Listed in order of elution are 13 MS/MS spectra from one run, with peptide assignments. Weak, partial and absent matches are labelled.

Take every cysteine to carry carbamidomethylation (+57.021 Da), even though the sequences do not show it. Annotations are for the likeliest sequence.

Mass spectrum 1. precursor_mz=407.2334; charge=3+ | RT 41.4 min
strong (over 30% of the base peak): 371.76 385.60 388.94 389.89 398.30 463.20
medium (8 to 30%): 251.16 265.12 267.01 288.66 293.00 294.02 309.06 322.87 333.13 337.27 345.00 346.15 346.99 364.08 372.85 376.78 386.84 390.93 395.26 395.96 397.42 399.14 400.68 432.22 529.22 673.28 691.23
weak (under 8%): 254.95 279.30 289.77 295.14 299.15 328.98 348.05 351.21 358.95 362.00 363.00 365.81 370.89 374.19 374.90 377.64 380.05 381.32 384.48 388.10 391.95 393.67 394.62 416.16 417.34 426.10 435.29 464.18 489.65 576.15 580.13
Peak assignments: b5++ (265.12); y6++ (288.66); b3-H2O+ (299.15); b6++ (322.87); y3+ (333.13); y7++ (346.15); b8-H2O++ (385.60); b4+ (416.16); y4+ (432.22); b5+ (529.22); y6+ (576.15); y7+ (691.23)
Leading candidate: SKTVLDGSVSVK
Probability correct: 95%
Share of listed intensity explained: 18%; Source protein: Uncharacterized protein (PMACD_LOCUS5459, A0A821QV38)

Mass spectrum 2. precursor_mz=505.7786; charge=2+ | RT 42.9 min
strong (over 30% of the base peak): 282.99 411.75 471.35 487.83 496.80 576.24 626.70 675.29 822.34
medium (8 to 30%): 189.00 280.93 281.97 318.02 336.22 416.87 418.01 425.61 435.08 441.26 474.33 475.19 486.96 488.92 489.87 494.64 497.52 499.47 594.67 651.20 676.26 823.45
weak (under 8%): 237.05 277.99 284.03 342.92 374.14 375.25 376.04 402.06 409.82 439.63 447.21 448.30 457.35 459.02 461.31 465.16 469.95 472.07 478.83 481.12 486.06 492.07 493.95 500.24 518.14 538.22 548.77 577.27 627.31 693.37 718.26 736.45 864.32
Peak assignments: b2+ (189.00); b3-H2O+ (318.02); b3+ (336.22); y3+ (374.14); y7++ (411.75); b4+ (435.08); y4+ (475.19); precursor-H2O++ (496.80); b5-H2O+ (518.14); y5+ (576.24); y5+ iso1 (577.27); y6+ (675.29); y6+ iso1 (676.26); b7-H2O+ (718.26); b7+ (736.45); y7+ (822.34); y7+ iso1 (823.45); b8+ (864.32)
Leading candidate: STFVTTVQK
Probability correct: 99%
Share of listed intensity explained: 44%

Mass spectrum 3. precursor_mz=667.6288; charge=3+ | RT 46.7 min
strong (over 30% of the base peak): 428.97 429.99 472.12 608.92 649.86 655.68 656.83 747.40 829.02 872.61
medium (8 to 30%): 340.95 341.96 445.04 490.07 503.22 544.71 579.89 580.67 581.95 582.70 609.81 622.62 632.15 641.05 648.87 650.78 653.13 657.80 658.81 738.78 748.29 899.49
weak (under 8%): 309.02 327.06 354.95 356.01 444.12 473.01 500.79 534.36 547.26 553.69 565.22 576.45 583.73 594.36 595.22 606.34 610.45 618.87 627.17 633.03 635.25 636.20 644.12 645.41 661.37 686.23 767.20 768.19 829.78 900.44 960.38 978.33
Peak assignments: y9++ (503.22); y11++ (580.67); y16+++ (581.95); y12++ or b12++ (608.92); b6-H2O+ (653.13); y6+ (686.23); y14++ (747.40); y15++ (829.02); y16++ (872.61)
Leading candidate: EGASYYNGPGGYVHGTESR
Probability correct: 90%
Share of listed intensity explained: 29%; Source protein: Uncharacterized protein (A0A220K8J2)

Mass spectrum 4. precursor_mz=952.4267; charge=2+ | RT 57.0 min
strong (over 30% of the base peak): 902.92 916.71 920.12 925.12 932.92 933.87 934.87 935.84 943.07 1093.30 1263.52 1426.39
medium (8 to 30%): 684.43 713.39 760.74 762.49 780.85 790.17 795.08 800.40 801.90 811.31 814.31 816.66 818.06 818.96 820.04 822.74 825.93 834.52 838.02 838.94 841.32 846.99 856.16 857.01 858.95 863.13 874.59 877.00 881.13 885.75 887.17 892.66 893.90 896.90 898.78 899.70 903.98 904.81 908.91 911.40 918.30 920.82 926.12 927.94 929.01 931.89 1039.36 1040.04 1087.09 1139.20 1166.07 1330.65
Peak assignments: b7+ (811.31); precursor-H2O++ (943.07); y10+ (1093.30); y12+ (1263.52); y13+ (1426.39)
Leading candidate: YSNIYGIGDCTNTPNSK
Probability correct: 60%

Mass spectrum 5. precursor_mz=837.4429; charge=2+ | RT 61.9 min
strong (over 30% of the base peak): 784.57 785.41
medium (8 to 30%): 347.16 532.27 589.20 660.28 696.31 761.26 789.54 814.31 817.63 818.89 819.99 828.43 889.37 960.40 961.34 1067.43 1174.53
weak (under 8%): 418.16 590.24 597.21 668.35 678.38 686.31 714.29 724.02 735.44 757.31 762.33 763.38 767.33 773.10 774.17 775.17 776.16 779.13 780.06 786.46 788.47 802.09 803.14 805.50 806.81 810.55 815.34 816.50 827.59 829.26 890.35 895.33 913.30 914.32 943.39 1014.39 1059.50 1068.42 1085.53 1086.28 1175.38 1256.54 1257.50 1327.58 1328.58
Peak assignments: y3+ (347.16); y4+ (418.16); y5+ (532.27); y6+ (589.20); y6+ iso1 (590.24); b6-H2O+ (597.21); y7+ (660.28); a7+ (686.31); b7-H2O+ (696.31); b7+ (714.29); y8+ (761.26); y8+ iso1 (762.33); b8-H2O+ (767.33); precursor-H2O++ (828.43); y9+ (889.37); y9+ iso1 (890.35); b9-H2O+ (895.33); b9+ (913.30); y10-NH3+ (943.39); y10+ (960.40); y10+ iso1 (961.34); b10+ (1014.39); y11+ (1059.50); b11-H2O+ (1067.43); b11+ (1085.53); y12+ (1174.53); y12+ iso1 (1175.38); b13+ (1256.54); b14+ (1327.58); b14+ iso1 (1328.58)
Leading candidate: VSVTLDVAQTAGNATAR
Probability correct: 99%
Share of listed intensity explained: 45%; Source protein: Uncharacterized protein (PMACD_LOCUS8814, A0A821THJ4)

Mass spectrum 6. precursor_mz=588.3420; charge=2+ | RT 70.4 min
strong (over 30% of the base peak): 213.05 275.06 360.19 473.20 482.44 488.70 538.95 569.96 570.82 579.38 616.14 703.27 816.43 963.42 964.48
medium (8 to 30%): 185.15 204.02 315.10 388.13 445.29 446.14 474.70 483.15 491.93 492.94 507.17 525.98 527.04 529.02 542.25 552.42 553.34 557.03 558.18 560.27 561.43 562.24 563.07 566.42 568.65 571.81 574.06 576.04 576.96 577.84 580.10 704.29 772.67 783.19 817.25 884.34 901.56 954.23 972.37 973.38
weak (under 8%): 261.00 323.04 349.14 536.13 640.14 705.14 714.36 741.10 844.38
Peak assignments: a2+ (185.15); y2+ (204.02); b2+ (213.05); y3+ (275.06); b3+ (360.19); y4+ (388.13); a4+ (445.29); b4+ (473.20); y9++ (482.44); y10++ (538.95); b5-H2O+ (542.25); b5+ (560.27); precursor-H2O++ (579.38); y6+ (616.14); y7+ (703.27); y7+ iso1 (704.29); y8+ (816.43); y8+ iso1 (817.25); b8-NH3+ (884.34); y9+ (963.42); y9+ iso1 (964.48); b9+ (972.37); b9+ iso1 (973.38)
Leading candidate: VLFLSNNIAGK
Probability correct: 99%
Share of listed intensity explained: 59%

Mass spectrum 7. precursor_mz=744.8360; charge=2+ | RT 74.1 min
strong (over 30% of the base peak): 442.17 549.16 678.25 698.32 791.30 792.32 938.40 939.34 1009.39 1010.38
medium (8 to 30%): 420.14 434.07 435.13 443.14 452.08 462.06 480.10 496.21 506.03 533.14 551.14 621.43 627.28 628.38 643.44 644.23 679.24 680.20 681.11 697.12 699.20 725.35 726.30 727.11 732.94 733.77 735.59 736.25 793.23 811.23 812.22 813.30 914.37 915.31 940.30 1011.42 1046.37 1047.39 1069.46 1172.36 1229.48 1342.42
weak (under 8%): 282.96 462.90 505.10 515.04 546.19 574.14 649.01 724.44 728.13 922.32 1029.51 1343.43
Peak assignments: y3+ (420.14); a5+ (452.08); b5-H2O+ (462.06); b5-H2O+ iso1 (462.90); b5+ (480.10); y8++ (505.10); b6-H2O+ (533.14); y4+ (549.16); b6+ (551.14); y5+ (678.25); y5+ iso1 (679.24); b7+ (698.32); b7+ iso1 (699.20); y6+ (791.30); y6+ iso1 (792.32); b8+ (811.23); b8+ iso1 (812.22); b9-H2O+ (922.32); y7+ (938.40); y7+ iso1 (939.34); y8+ (1009.39); y8+ iso1 (1010.38); b10+ (1069.46); y9+ (1172.36); y10+ (1229.48); b12+ (1342.42); b12+ iso1 (1343.43)
Leading candidate: SDGGYAFIEECIK
Probability correct: 99%
Share of listed intensity explained: 63%; Source protein: glutamine synthetase (PIBRA_LOCUS12874, A0A9P0TSC0)

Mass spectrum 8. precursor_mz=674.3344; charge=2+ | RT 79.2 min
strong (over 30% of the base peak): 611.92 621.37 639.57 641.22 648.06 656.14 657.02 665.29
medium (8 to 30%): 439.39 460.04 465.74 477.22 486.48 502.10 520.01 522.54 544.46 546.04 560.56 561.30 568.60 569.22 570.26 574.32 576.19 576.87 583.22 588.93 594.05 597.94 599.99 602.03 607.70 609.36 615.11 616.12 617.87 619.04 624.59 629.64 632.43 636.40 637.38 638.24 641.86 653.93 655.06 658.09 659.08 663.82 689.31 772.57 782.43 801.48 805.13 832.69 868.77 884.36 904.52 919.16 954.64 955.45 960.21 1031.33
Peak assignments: y5+ (477.22); y6+ (576.19); b6-H2O+ (641.22); precursor-H2O++ (665.29); y7+ (689.31)
Leading candidate: [Acetyl]-SDEVSVIVDAGSK
Probability correct: 90%
Share of listed intensity explained: 15%

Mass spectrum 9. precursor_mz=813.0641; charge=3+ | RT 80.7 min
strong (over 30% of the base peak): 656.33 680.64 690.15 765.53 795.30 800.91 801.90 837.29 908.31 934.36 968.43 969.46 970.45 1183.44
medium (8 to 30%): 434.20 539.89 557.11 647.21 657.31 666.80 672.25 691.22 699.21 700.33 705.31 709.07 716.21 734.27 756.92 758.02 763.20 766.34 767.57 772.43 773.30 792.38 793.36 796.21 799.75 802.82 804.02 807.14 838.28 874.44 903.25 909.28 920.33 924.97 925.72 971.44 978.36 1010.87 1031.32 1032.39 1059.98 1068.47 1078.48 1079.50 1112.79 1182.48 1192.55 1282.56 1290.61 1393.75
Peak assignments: y10++ (539.89); y6-H2O+ (672.25); b13++ (680.64); y6+ (690.15); y6+ iso1 (691.22); b14++ (709.07); b7-H2O+ (716.21); b7+ (734.27); b15++ (765.53); b16++ (800.91); precursor-H2O+++ (807.14); y7+ (837.29); y7+ iso1 (838.28); b17++ (874.44); b18++ (903.25); y8+ (908.31); y8+ iso1 (909.28); y17++ (934.36); b20++ (1010.87); y10+ (1078.48)
Leading candidate: SVGNNVYGNINNIGIAFGNTNER
Probability correct: 90%
Share of listed intensity explained: 45%; Source protein: Uncharacterized protein (PMACD_LOCUS8809, A0A821TBD2)

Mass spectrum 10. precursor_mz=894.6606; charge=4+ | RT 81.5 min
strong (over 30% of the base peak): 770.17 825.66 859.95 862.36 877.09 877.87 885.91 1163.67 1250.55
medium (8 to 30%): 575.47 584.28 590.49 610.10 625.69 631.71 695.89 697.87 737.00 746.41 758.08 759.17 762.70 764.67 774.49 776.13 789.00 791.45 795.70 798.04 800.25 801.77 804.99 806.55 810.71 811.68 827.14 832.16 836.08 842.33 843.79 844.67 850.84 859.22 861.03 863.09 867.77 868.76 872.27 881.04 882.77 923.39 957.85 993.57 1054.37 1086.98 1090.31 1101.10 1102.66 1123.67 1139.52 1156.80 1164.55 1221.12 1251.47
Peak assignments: y5+ or b11++ (590.49); y7+ (791.45); y17++ (827.14); y8+ (862.36); y19++ (957.85); b9+ or y20++ (993.57); y23++ (1163.67); b24++ (1221.12); b12+ (1250.55); b12+ iso1 (1251.47)
Leading candidate: ILSCTPYSADAAPGWAFDGSSTGQATTANSDTNLK
Probability correct: 90%
Share of listed intensity explained: 21%

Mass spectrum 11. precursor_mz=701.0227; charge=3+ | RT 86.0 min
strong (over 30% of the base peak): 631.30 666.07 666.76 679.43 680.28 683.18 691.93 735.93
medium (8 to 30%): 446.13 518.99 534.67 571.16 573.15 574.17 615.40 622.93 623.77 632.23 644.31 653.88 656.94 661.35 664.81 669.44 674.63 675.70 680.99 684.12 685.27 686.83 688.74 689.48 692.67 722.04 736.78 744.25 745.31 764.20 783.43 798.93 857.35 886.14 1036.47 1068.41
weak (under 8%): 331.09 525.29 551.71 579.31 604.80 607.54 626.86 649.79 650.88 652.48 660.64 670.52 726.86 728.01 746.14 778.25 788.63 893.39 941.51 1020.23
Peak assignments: y3+ (331.09); y4+ (446.13); b11++ (622.93); y6+ (631.30); y6+ iso1 (632.23); b12++ (679.43); b13-H2O++ (726.86); b13++ (735.93); y7+ (744.25); y7+ iso1 (745.31); b14++ (764.20); y8+ (857.35); b16++ (886.14)
Leading candidate: ALHQMVICGYALIGQDPSK
Probability correct: 90%
Share of listed intensity explained: 29%

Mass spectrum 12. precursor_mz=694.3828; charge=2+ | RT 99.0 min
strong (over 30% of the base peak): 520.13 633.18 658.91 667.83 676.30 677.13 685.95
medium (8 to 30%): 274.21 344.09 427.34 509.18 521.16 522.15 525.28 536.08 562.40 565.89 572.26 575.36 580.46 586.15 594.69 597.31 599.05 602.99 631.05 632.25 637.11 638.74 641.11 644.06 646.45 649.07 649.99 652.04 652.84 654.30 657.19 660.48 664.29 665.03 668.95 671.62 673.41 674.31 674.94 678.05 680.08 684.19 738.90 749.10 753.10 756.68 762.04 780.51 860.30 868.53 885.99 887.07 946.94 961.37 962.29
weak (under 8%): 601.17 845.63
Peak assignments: y2+ (274.21); y4+ (520.13); y4+ iso1 (521.16); y5+ (633.18); y11++ (658.91); y7+ (860.30); y8+ (961.37); y8+ iso1 (962.29)
Leading candidate: AIEITNLIDMVR
Probability correct: 98%
Share of listed intensity explained: 16%; Source protein: Uncharacterized protein (PMACD_LOCUS14860, A0A821XIH1)

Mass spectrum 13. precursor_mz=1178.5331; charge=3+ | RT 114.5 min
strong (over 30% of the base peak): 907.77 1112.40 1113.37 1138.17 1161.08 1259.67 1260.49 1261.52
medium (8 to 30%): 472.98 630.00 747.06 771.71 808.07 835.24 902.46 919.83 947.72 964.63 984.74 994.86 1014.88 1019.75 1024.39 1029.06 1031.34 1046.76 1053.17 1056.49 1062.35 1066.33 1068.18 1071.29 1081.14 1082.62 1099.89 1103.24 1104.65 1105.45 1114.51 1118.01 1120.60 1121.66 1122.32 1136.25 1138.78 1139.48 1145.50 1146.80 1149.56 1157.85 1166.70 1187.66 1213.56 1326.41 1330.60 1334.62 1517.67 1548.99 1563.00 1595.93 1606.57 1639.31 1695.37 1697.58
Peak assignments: b4+ (472.98); y8+ (902.46); b15++ (907.77); b16++ (964.63); b17++ (1029.06); b9+ (1053.17); y19++ (1104.65); y10+ (1112.40); y10+ iso1 (1113.37); b19++ (1138.17); y20++ (1161.08); y11+ (1259.67); y11+ iso1 (1260.49); b11+ (1326.41); y12+ (1330.60); y14+ (1606.57)
Leading candidate: CQLASTYNDCLNENMIEFAFPLDLAEEAVR
Probability correct: 90%
Share of listed intensity explained: 44%; Source protein: Uncharacterized protein (PIBRA_LOCUS11085, A0A9P0TTM9)

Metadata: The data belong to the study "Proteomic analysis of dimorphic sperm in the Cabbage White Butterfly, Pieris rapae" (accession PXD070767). Derived from Pieris rapae rapae. Experimental condition: health: wild-caught adult male. The sample was digested using trypsin. Peptides were fragmented with CID and the spectra were recorded on Orbitrap Fusion Lumos. Fragment masses are of low resolution, good to about 0.5 m/z.